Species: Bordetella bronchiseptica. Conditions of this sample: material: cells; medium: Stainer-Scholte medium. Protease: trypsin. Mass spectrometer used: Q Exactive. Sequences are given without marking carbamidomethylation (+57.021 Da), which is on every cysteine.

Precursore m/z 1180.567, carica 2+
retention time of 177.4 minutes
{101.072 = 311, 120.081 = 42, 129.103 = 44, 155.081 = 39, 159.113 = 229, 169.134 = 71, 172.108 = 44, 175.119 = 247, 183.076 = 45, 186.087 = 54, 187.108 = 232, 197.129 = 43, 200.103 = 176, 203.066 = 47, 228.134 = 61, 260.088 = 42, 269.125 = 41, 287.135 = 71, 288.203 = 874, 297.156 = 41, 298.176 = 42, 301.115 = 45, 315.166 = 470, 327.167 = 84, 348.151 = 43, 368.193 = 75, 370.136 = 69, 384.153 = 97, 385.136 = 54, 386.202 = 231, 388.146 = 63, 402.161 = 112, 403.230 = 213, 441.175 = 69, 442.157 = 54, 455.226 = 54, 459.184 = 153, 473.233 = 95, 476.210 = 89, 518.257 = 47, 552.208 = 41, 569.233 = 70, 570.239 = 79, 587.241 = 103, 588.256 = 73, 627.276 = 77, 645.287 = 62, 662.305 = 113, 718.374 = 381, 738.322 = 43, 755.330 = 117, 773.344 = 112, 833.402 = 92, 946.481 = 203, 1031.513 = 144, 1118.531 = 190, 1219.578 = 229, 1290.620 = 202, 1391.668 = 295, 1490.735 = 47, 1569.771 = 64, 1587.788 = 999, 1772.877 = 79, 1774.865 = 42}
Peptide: SVQASDGQPVTATGDLDSLDDIR
Certainty: secure, 99%
Calculated monoisotopic mass: 2359.1139 Da | Cleavages seen: 19 of 22 | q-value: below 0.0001 | Source protein: Arginine--tRNA ligase (argS, Q7WDQ0) | Residues: 216-238
Annotated peaks:
{101.072 = 311 (Imm-Q), 120.081 = 42 (?), 129.103 = 44 (?), 155.081 = 39 (?), 159.113 = 229 (a2), 169.134 = 71 (int PV-CO), 172.108 = 44 (int QA-CO), 175.119 = 247 (y1), 183.076 = 45 (?), 186.087 = 54 (int GQ), 187.108 = 232 (b2), 197.129 = 43 (int PV), 200.103 = 176 (int QA), 203.066 = 47 (int SD), 228.134 = 61 (int VQ), 260.088 = 42 (int SDG), 269.125 = 41 (int QAS-H2O), 287.135 = 71 (int QAS), 288.203 = 874 (y2), 297.156 = 41 (b3-H2O), 298.176 = 42 (int PVT), 301.115 = 45 (int DGQ), 315.166 = 470 (b3), 327.167 = 84 (?), 348.151 = 43 (?), 368.193 = 75 (b4-H2O), 370.136 = 69 (?), 384.153 = 97 (?), 385.136 = 54 (?), 386.202 = 231 (b4), 388.146 = 63 (int SDGQ), 402.161 = 112 (int QASD), 403.230 = 213 (y3), 441.175 = 69 (?), 442.157 = 54 (?), 455.226 = 54 (b5-H2O), 459.184 = 153 (?), 473.233 = 95 (b5), 476.210 = 89 (?), 518.257 = 47 (y4), 552.208 = 41 (?), 569.233 = 70 (?), 570.239 = 79 (?), 587.241 = 103 (?), 588.256 = 73 (?), 627.276 = 77 (b7-H2O), 645.287 = 62 (b7), 662.305 = 113 (?), 718.374 = 381 (y6), 738.322 = 43 (?), 755.330 = 117 (b8-H2O), 773.344 = 112 (b8), 833.402 = 92 (y7), 946.481 = 203 (y8), 1031.513 = 144 (?), 1118.531 = 190 (y10), 1219.578 = 229 (y11), 1290.620 = 202 (y12), 1391.668 = 295 (y13), 1490.735 = 47 (y14), 1569.771 = 64 (y15-H2O), 1587.788 = 999 (y15), 1772.877 = 79 (y17), 1774.865 = 42 (?)}